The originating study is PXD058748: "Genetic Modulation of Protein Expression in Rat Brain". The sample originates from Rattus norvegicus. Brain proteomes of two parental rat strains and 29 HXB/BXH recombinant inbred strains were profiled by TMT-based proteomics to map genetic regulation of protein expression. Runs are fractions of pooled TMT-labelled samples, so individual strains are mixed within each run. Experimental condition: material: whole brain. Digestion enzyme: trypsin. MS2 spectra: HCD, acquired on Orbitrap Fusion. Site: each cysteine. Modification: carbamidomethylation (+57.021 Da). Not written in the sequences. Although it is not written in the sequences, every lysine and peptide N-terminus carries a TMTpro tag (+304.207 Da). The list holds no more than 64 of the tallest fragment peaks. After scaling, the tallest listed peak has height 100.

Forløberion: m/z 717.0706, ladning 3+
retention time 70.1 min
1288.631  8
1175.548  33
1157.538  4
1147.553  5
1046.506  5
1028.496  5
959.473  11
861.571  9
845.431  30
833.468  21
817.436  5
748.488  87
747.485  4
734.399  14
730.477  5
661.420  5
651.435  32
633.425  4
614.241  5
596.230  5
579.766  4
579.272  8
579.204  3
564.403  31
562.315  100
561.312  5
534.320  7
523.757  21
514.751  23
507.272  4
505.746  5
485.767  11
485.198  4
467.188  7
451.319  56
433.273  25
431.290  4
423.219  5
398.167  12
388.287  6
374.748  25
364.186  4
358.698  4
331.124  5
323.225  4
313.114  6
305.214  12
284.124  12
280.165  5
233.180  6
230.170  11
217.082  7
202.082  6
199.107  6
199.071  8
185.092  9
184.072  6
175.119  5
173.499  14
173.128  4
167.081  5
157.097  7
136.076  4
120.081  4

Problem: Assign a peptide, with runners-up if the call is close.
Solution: QEPGENSEILPSLK (prob. 0.99)

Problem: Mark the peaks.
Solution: 157.097 internal PS-CO, 167.081 internal PS-H2O, 184.072 internal NS-H2O, 185.092 internal PS, 199.071 internal SE-H2O, 202.082 internal NS, 217.082 internal SE, 284.124 internal EPG, 305.214 whole tag, 313.114 internal ENS-H2O, 331.124 internal ENS, 374.748 y4++, 398.167 internal PGEN, 431.290 y5++, 433.273 b1, 451.319 y1, 485.198 internal PGENS, 534.320 a2, 562.315 b2, 564.403 y2, 614.241 internal PGENSE, 633.425 y3-H2O, 651.435 y3, 730.477 y4-H2O, 748.488 y4, 817.436 a5, 845.431 b5, 861.571 y5, 959.473 b6, 1028.496 b7-H2O, 1046.506 b7, 1147.553 a8, 1157.538 b8-H2O, 1175.548 b8, 1288.631 b9

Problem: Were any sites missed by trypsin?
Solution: Zero missed sites.

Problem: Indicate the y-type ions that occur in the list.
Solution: y1, y2, y3, y4 and y5.